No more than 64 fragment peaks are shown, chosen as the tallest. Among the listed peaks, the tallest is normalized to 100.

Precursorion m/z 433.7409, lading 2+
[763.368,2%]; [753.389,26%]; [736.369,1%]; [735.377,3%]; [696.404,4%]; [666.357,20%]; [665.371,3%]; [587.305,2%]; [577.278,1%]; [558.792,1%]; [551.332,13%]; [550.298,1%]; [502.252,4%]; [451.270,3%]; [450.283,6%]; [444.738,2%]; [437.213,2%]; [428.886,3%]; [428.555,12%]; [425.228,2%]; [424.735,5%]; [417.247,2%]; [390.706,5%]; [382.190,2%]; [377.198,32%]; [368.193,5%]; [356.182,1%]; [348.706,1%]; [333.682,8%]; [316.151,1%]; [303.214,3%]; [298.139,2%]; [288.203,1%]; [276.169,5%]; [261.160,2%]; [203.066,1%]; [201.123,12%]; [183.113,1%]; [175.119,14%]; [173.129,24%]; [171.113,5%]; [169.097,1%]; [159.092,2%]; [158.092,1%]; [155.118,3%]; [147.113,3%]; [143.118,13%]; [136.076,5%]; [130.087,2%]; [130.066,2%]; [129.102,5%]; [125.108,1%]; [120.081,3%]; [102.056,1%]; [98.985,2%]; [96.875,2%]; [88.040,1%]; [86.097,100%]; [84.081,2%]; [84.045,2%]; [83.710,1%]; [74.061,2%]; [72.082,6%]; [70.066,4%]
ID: LSDTFKR
Reliability: 99%
Molecular formula: C38H63N11O12 | Precursor error: +1.7 ppm | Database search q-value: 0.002 | Measured neutral mass: 865.467 Da | Stretches of unproven order: none
Peak annotations: 74.061 -> immonium T | 84.081 -> immonium K-NH3 | 86.097 -> immonium L/I | 88.040 -> immonium D | 120.081 -> immonium F | 158.092 -> y1-NH3 | 173.129 -> a2 | 175.119 -> y1 | 183.113 -> b2-H2O | 201.123 -> b2 | 203.066 -> int SD | 276.169 -> y4 2+ | 298.139 -> b3-H2O | 303.214 -> y2 | 316.151 -> b3 | 333.682 -> y5 2+ | 368.193 -> y6-H2O 2+ | 377.198 -> y6 2+ | 424.735 -> precursor-H2O 2+ | 425.228 -> precursor-NH3 2+ | 450.283 -> y3 | 551.332 -> y4 | 666.357 -> y5 | 735.377 -> y6-H2O | 736.369 -> y6-NH3 | 753.389 -> y6

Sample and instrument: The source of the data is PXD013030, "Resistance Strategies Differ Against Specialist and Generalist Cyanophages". Digestion protease: trypsin. Spectra were recorded on Q Exactive using HCD fragmentation.